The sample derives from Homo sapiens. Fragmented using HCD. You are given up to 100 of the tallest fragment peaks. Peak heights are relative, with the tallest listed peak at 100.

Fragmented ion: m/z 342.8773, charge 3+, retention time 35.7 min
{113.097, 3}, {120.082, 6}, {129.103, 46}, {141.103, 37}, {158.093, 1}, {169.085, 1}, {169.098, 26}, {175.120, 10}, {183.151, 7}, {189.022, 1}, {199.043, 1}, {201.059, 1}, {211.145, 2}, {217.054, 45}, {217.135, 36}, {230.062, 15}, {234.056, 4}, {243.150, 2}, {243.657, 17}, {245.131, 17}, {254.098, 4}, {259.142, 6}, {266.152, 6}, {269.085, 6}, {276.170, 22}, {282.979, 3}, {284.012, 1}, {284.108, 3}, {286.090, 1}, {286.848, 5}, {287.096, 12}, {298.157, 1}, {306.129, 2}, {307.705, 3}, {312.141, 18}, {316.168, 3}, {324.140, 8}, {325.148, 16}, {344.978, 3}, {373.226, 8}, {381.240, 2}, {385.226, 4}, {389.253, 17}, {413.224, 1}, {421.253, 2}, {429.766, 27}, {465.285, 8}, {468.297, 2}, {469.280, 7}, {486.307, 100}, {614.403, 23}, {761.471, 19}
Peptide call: PAPFKPITR - 0.99
Theoretical neutral mass: 1025.6022 Da | Source protein: Large ribosomal subunit protein uL16m (MRPL16, Q9NX20) | Protein positions: 125-133 | Measured neutral mass: 1025.610 Da
Labelled peaks:
mz,ion
175.12,y1
276.17,y2
389.25,y3
486.31,y4
243.66,y4(2+)
614.40,y5
307.71,y5(2+)
761.47,y6
381.24,y6(2+)
429.77,y7(2+)
286.85,y7(3+)
465.29,y8(2+)
169.10,b2
266.15,b3
413.22,b4
158.09,y1-NH3
259.14,y2-NH3
468.30,y4-H2O
469.28,y4-NH3
421.25,y7-NH3(2+)
141.10,a2
385.23,a4
183.15,PI-CO internal
211.15,PI internal
217.14,PF-CO internal
245.13,PF internal
316.17,APF internal
373.23,PFK internal
120.08,imm. F